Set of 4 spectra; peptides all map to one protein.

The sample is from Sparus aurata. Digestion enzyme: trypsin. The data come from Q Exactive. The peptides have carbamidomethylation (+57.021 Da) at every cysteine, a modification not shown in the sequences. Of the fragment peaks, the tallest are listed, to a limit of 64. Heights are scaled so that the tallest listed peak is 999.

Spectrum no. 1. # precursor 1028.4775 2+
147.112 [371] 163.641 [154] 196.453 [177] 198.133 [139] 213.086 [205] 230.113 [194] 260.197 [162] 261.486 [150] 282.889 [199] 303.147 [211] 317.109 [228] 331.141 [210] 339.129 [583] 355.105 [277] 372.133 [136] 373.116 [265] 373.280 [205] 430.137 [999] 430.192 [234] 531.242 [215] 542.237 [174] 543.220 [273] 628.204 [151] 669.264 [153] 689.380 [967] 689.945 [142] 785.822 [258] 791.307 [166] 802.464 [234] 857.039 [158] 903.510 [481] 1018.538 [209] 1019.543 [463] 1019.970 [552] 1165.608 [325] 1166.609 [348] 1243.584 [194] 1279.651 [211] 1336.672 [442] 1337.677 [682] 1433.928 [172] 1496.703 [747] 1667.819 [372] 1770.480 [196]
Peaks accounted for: 147.11 y1; 213.09 b2-NH3; 230.11 b2; 260.20 y2; 317.11 int. SND; 331.14 int. CGL; 372.13 b3-H2O; 373.12 b3-NH3; 373.28 y3; 430.14 b4-NH3; 430.19 int. ISND; 542.24 b5-H2O; 543.22 b5-NH3; 689.38 y6; 802.46 y7; 903.51 y8; 1018.54 y9; 1019.97 precursor-NH3(2+); 1165.61 y10; 1166.61 y10+i; 1279.65 y11; 1336.67 y12; 1337.68 y12+i; 1496.70 y13
Putative peptide: QTCGLCGNFDTISNDLIK (almost certain)

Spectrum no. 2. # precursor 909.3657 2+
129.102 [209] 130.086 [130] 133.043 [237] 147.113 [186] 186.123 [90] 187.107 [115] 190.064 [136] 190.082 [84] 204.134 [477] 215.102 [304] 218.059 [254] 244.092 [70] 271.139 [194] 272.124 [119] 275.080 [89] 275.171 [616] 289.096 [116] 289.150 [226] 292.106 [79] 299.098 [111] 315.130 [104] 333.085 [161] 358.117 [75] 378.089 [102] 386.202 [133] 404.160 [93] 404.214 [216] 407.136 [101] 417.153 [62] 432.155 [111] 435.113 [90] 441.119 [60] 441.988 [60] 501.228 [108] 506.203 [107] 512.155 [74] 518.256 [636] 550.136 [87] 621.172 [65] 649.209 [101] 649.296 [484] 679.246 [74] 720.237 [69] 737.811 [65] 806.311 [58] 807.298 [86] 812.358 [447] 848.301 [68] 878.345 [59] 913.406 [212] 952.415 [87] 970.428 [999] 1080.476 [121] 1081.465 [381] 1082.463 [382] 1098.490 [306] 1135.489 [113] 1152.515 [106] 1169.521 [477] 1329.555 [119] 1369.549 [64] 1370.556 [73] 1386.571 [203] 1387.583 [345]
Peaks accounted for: 129.10 y1-H2O; 130.09 y1-NH3; 133.04 imm(C(cam)); 147.11 y1; 186.12 y2-H2O; 187.11 a2; 190.06 int. GC-CO; 204.13 y2; 215.10 b2; 218.06 int. GC; 244.09 int. NE; 272.12 b3; 275.08 int. GCG; 275.17 y3; 289.10 int. GCA; 315.13 int. NEA; 333.09 int. DGC; 378.09 int. CGC; 386.20 y4-H2O; 404.16 a4; 404.21 y4; 417.15 int. GCAQ; 432.16 b4; 435.11 int. GCGC; 501.23 y5-NH3; 518.26 y5; 649.21 b6; 649.30 y6; 720.24 b7; 812.36 y7; 848.30 b8; 913.41 y8; 952.42 y9-H2O; 970.43 y9; 1080.48 y10-H2O; 1081.47 y10-NH3; 1082.46 y10-NH3+i; 1098.49 y10; 1169.52 y11; 1329.56 y12; 1369.55 y13-NH3; 1370.56 y13-NH3+i; 1386.57 y13
Putative peptide: VDGCGCAQGTYMNEAGK (almost certain)

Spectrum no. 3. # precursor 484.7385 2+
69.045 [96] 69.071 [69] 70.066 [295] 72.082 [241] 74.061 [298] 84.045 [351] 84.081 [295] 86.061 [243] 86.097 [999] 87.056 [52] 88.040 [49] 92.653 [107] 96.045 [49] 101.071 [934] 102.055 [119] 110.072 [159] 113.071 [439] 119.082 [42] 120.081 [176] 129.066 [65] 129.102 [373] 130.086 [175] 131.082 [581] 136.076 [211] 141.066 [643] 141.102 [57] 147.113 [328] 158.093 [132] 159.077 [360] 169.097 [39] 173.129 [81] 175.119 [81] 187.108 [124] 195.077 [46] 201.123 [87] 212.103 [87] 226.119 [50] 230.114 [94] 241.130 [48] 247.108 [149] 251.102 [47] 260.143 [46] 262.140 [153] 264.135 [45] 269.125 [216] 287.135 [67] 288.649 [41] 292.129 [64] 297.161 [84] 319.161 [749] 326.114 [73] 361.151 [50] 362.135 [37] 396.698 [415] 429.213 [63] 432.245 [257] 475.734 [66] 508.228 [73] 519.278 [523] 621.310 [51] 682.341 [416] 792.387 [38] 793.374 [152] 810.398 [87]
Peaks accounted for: 74.06 imm(T); 84.05 imm(Q-NH3); 84.08 imm(K-NH3); 86.10 imm(L/I); 88.04 imm(D); 101.07 imm(Q); 129.10 y1-H2O; 130.09 y1-NH3; 131.08 a2; 136.08 imm(Y); 141.07 b2-H2O; 147.11 y1; 159.08 b2; 173.13 int. SI-CO; 201.12 int. SI; 212.10 int. TQ-H2O; 230.11 int. TQ; 251.10 int. YS; 260.14 y5(2+); 262.14 y2; 264.14 int. QY-CO; 269.13 b3-H2O; 287.14 b3; 292.13 int. QY; 319.16 y3; 396.70 y7-H2O(2+); 432.25 y4; 475.73 precursor-H2O(2+); 519.28 y5; 682.34 y6; 792.39 y7-H2O; 793.37 y7-NH3; 810.40 y7
Putative peptide: GTQYSIGDK (almost certain)

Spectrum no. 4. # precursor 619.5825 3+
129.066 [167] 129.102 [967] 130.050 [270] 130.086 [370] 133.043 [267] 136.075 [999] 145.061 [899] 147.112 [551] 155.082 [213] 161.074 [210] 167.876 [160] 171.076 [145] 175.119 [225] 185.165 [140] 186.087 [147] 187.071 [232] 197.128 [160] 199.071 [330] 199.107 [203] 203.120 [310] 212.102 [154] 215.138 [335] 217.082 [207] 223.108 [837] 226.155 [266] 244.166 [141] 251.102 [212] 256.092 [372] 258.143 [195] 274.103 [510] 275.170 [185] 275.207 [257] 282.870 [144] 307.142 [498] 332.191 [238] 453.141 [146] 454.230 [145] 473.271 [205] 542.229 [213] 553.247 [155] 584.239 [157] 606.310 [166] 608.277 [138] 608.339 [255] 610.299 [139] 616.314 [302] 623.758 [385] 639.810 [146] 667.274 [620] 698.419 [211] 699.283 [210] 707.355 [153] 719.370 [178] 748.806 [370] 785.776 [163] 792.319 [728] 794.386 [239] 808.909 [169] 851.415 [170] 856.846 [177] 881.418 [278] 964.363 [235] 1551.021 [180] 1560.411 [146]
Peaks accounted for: 129.10 y1-H2O; 130.09 y1-NH3; 133.04 imm(C(cam)); 136.08 imm(Y); 145.06 b2; 147.11 y1; 256.09 b3-H2O; 274.10 b3; 307.14 y2; 542.23 y8(2+); 623.76 y9(2+); 667.27 y10(2+); 748.81 y11(2+); 792.32 y12(2+); 856.85 y13(2+)
Putative peptide: SGESYSYNCRSCVCK (almost certain)

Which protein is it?
VWFD domain-containing protein (A0A671UB16).

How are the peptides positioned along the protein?
QTCGLCGNFDTISNDLIK (129-146), SGESYSYNCRSCVCK (304-318), VDGCGCAQGTYMNEAGK (619-635), GTQYSIGDK (1112-1120).

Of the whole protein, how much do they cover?
Covered: 59 of 1468 residues = 4%.